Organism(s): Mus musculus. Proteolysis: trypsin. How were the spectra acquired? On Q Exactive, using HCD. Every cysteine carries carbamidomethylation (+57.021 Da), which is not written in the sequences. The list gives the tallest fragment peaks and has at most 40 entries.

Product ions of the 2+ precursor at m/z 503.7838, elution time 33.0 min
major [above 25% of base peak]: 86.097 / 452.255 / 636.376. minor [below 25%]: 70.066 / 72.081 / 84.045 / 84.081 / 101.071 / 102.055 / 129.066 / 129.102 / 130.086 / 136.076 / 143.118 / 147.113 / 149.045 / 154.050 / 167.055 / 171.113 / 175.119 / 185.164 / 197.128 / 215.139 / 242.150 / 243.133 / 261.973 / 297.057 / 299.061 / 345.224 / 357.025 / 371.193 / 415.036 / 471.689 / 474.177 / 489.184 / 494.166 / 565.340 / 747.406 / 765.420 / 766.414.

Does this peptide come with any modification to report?
Yes. Modification(s): a heavy SILAC label on K10.

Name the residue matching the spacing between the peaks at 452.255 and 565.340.
A gap of 113.085 fits leucine or isoleucine (L/I), residue mass 113.084.

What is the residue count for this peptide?
A total of 10 residues.

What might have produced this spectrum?
AGLEAIGNQK[Label:13C(6)]
Confidence: firm
Next best: n/a

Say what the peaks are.
immonium E-H2O 84.05
immonium L/I 86.10
a2+ 101.07
immonium E 102.06
b2+ 129.07
int GL-CO 143.12
int GL 171.11
int LE-CO 215.14
b3+ 242.15
int LE 243.13
b4+ 371.19
y4+ 452.26
y5+ 565.34
y6+ 636.38
y7-H2O+ 747.41
y7+ 765.42

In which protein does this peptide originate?
SPARC-like protein 1 (Sparcl1, P70663), residues 299 to 308.

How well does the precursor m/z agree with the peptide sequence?
Computed m/z 503.7848, giving -2.0 ppm error.

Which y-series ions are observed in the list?
y4, y5, y6 and y7.